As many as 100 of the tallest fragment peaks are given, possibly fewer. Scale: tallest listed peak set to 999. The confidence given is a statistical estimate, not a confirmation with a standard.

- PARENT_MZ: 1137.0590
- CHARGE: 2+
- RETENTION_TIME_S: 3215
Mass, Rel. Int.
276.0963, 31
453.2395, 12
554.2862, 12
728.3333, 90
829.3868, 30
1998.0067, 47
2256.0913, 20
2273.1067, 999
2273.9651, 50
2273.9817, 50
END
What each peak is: y(2) = 276.10; y(7) = 728.33; y(8) = 829.39; b(19) = 1998.01; precursor = 2273.11
Ranked matches:
1. VPVENKDDLSLAYTPGVAQPC[Carbamidomethyl]	60%
Neutral mass: 2272.103 Da

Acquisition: The digesting enzyme was trypsin.